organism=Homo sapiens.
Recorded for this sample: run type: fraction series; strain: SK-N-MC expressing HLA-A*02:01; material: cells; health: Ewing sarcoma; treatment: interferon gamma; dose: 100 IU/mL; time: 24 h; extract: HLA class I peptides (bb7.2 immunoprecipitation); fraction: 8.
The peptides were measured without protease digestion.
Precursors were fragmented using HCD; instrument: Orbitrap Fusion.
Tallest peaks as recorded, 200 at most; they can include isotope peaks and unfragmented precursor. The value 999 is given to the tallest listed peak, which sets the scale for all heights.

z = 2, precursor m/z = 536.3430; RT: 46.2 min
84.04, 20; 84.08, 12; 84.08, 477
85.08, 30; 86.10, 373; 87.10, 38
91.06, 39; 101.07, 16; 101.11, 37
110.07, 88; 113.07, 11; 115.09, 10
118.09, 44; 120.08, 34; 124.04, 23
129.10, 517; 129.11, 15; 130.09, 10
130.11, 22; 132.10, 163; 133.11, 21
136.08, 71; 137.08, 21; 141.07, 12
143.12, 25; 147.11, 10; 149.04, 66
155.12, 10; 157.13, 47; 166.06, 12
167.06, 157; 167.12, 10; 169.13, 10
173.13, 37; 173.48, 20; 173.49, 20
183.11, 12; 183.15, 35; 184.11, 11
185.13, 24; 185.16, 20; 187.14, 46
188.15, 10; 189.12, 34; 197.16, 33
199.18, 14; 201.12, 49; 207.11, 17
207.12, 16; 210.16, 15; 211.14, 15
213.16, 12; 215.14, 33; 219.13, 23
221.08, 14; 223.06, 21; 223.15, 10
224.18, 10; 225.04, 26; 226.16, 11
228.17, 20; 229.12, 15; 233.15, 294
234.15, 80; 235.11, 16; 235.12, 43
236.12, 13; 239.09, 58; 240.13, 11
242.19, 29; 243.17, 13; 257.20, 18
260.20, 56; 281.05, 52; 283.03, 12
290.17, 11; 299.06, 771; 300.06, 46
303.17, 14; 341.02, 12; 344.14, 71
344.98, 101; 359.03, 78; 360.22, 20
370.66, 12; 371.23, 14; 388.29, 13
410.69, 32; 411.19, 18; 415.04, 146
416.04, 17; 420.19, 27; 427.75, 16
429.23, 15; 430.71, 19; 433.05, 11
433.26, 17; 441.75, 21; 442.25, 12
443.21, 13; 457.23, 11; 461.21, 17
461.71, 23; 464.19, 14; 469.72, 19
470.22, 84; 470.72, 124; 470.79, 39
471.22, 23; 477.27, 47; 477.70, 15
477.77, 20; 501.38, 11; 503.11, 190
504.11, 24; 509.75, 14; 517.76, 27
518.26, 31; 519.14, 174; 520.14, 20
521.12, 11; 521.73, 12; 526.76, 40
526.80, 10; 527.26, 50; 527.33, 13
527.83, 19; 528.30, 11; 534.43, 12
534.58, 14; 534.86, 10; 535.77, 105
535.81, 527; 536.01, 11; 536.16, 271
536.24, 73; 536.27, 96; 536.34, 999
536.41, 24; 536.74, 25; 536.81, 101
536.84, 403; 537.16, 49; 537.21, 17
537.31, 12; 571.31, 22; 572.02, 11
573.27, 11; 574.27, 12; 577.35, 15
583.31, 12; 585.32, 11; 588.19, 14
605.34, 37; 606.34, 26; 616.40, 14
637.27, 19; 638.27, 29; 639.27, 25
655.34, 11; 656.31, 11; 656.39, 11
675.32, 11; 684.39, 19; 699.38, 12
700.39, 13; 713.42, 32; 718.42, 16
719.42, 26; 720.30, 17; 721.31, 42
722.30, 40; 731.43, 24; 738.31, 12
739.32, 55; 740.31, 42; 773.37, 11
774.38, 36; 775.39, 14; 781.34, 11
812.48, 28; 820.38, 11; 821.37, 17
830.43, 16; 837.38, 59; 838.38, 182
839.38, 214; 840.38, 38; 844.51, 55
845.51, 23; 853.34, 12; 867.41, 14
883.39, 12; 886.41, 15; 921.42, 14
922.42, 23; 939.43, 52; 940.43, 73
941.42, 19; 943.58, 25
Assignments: 132.10: y1, 260.20: y2, 388.29: y3, 501.38: y4, 616.40: y5, 731.43: y6, 844.51: y7, 943.58: y8, 228.17: b2, 571.31: b5, 684.39: b6, 812.48: b7, 470.79: b8++, 243.17: y2-NH3, 713.42: y6-H2O, 210.16: b2-H2O, 211.14: b2-NH3, 101.11: a1, 656.39: a6, 527.33: prec-H2O++, 527.83: prec-NH3++, 536.34: prec++, 84.08: immonium K-NH3, 86.10: immonium L/I, 85.08: immonium K-NH3 M+1, 87.10: immonium L/I M+1, 133.11: y1 M+1, 845.51: y7 M+1
Proposed sequence: KVIDDLKKL [90%]
Molecular formula: C49H90N12O14
Calculated monoisotopic mass: 1070.6699 Da
Bond coverage: 8 of 8
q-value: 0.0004
From protein: Bridge-like lipid transfer protein family member 1 (BLTP1, Q2LD37)
Residues: 3551-3559
Protein's organism: Homo sapiens
Measured neutral mass: 1070.671 Da
Likely also present: KLEPHIYAV, 2+, precursor 535.31. Ions: 118.09: y1, 189.12: y2, 242.19: b2, 371.23: b3, 605.34: b5, 699.38: y6, 718.42: b6